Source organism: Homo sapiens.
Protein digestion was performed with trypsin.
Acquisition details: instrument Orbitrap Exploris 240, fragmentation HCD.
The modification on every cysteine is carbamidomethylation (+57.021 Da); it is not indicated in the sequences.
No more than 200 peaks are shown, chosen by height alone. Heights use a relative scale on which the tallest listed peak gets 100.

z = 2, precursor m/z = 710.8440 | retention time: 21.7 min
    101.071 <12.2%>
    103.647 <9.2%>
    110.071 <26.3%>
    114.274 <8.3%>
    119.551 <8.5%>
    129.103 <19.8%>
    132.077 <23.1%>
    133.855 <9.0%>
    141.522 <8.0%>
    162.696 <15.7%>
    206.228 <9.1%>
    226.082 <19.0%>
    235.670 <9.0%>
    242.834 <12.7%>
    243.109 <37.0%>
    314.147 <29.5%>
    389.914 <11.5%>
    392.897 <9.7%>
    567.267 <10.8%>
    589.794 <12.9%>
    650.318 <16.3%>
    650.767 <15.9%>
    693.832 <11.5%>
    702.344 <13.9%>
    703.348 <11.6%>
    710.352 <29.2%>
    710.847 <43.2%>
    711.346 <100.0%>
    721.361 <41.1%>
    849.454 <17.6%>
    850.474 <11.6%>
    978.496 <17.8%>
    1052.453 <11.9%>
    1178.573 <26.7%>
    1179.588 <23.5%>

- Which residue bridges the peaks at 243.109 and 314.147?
  The match is alanine (A): gap 71.038, residue mass 71.037.

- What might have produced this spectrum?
  1) NQAEEKAAEQFR (prob. 99%)

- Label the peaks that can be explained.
  710.847: precursor^2, 721.361: y6, 243.109: b2, 314.147: b3, 1178.573: y10, 226.082: b2-17, 978.496: y8, 849.454: y7, 650.318: y5, 589.794: y10^2, 101.071: imm(Q)

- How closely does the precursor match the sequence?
  The error is -0.6 ppm relative to the theoretical m/z of 710.8444.

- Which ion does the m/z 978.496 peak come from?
  The signal at m/z 978.496 is annotated y8: the last 8 residues (EKAAEQFR), charge 1+.